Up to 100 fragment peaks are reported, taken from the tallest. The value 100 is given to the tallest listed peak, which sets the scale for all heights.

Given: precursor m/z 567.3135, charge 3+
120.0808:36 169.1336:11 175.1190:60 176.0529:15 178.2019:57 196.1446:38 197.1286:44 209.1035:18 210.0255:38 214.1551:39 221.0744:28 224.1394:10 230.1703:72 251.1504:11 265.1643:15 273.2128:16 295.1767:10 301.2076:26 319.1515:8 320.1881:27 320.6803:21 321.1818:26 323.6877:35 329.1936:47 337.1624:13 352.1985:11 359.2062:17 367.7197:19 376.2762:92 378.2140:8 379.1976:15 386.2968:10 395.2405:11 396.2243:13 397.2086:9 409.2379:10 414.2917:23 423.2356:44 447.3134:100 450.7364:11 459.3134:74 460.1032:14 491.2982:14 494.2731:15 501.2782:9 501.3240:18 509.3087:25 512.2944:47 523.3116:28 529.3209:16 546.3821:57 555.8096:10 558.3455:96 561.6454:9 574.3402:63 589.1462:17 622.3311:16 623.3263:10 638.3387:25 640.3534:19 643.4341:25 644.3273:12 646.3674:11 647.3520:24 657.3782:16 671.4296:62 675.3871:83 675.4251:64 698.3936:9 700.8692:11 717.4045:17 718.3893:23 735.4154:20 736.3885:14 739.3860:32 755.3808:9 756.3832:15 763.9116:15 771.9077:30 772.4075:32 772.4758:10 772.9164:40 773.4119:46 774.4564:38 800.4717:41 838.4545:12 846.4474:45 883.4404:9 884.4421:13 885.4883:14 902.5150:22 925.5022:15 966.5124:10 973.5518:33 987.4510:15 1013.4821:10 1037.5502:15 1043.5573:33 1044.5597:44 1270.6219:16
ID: [TMT6plex]-AISGLEQDQPTRR, very strong
PTMs: a TMT 6/10/11-plex tag on the N-terminus
Elemental formula: C68[13C]4H123N22[15N]O24
Bonds covered: 10 of 12
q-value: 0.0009
Protein's organism: Mus musculus
Precursor neutral mass: 1698.919 Da
Residues whose order the peaks leave open: P10-R12
Labelled peaks:
175.1190 → y1
529.3209 → y4
265.1643 → y4++
657.3782 → y5
329.1936 → y5++
772.4075 → y6
450.7364 → y7++
301.2076 → b1
414.2917 → b2
501.3240 → b3
558.3455 → b4
671.4296 → b5
800.4717 → b6
1043.5573 → b8
512.2944 → y4-NH3
640.3534 → y5-NH3
320.1881 → y5-H2O++
320.6803 → y5-NH3++
755.3808 → y6-NH3
883.4404 → y7-NH3
273.2128 → a1
386.2968 → a2
643.4341 → a5
772.4758 → a6
561.6454 → precursor-NH3+++
230.1703 → tag ion

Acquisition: Organism of origin: Mus musculus. Sample conditions: run type: fraction series; material: liver; genotype: Hlcs floxed; time: 24 h fasted; tmt mix: eGFP-injected control and iCre-injected Hlcs liver knockout; fraction: 18. Peptides were generated by digestion with trypsin. Spectra were recorded on Orbitrap Fusion Lumos using HCD fragmentation.